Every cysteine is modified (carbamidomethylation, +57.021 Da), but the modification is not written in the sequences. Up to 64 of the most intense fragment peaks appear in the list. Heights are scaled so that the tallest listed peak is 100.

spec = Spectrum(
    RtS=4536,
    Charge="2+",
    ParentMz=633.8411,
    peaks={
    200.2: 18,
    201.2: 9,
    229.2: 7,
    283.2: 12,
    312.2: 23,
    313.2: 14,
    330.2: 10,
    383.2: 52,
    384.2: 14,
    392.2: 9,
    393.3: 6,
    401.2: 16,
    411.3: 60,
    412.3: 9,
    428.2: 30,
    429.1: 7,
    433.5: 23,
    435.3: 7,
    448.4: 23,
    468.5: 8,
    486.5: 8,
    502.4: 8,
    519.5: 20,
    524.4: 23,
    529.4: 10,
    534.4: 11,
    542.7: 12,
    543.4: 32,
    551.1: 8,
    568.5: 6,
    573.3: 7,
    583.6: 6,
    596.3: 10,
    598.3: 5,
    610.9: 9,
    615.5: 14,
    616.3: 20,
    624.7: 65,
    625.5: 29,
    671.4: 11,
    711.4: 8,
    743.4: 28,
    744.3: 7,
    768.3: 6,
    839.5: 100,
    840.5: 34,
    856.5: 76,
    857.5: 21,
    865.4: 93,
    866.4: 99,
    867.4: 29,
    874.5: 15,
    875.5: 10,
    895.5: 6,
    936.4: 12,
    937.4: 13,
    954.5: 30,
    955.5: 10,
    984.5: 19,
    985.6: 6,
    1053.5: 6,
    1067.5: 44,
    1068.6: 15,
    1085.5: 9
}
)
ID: AQLDPAFIKTY
Certainty: 99%
PTMs: none
Calculated monoisotopic mass: 1265.6656 Da
Error: +1.6 ppm
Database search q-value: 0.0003
Source protein: 3-mercaptopyruvate sulfurtransferase (MPST, P25325)
Protein positions: 156-166
Stretches of unproven order: P5-A6
Peak assignments: 200.2 b(2) | 283.2 y(2) | 313.2 b(3) | 411.3 y(3) | 412.3 y(3) M+1 | 428.2 b(4) | 429.1 b(4) M+1 | 524.4 y(4) | 534.4 y(9)++ or b(10)-H2O++ | 543.4 b(10)++ | 596.3 b(6) | 598.3 y(10)++ | 624.7 parent-H2O++ | 671.4 y(5) | 743.4 b(7) | 744.3 b(7) M+1 | 839.5 y(7) | 840.5 y(7) M+1 | 856.5 b(8) | 857.5 b(8) M+1 | 954.5 y(8) | 955.5 y(8) M+1 | 984.5 b(9) | 985.6 b(9) M+1 | 1067.5 y(9) | 1085.5 b(10)

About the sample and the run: Source species: Homo sapiens. Recorded for this sample: method: Orbitrap Fusion Lumos, chymotrypsin digest, CID. Digestion protease: chymotrypsin. Fragmentation method: CID. Fragment tolerance: 0.5 m/z.